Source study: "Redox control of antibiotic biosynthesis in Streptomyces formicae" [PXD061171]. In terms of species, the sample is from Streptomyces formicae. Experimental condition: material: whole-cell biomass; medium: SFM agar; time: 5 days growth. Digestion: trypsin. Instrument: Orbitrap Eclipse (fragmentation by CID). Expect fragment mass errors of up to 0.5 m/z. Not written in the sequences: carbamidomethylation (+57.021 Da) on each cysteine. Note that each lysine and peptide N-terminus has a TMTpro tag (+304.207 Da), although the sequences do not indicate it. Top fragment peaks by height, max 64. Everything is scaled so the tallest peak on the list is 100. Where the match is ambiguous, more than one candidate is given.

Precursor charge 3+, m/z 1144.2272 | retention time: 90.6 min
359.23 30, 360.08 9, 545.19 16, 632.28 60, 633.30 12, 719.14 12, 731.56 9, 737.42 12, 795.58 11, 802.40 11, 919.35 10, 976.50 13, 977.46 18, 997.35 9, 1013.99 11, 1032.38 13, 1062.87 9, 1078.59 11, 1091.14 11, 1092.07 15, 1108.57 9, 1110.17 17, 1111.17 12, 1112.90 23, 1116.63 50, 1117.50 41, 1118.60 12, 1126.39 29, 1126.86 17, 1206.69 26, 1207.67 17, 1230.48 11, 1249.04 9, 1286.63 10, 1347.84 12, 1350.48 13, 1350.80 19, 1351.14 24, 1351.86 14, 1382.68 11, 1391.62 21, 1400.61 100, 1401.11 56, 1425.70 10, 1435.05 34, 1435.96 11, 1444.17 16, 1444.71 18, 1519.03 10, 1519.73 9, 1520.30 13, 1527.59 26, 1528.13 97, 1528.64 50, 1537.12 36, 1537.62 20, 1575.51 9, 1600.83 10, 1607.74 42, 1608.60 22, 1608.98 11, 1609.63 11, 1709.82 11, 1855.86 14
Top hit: VWEGSLTEGSGTVTFDSSGIGEQAVSWPSR
Est. probability: 0.90
Next best: -
Chemical formula: C144[13C]7H229N37[15N]2O52
Monoisotopic mass: 3429.6649 Da
Error: -1.5 ppm
Explained intensity: 54%
Backbone bonds with an ion: 11 of 29
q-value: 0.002
Protein: Organic hydroperoxide resistance protein (KY5_6875, A0A291QKA8)
Species: Streptomyces formicae
Neutral mass: 3429.660 Da
Stretches of unproven order: V1-L6, T7-E8, G9-V13, T14-F15, D16-S18, G19-I20, G21-Q23, P28-R30
Marked peaks: 359.23 -> y3; 360.08 -> y3 isotope; 545.19 -> y4; 632.28 -> y5; 633.30 -> y5 isotope; 731.56 -> y6; 802.40 -> y7; 976.50 -> b6; 1112.90 -> y22(2+); 1116.63 -> y10; 1117.50 -> y10 isotope; 1206.69 -> b8; 1207.67 -> b8 isotope; 1286.63 -> y12; 1347.84 -> y27-18(2+); 1351.14 -> b24(2+); 1400.61 -> b25(2+); 1435.05 -> b26-18(2+); 1444.17 -> b26(2+); 1528.13 -> b27-18(2+); 1537.12 -> b27(2+); 1607.74 -> b13; 1608.60 -> b13 isotope; 1855.86 -> b15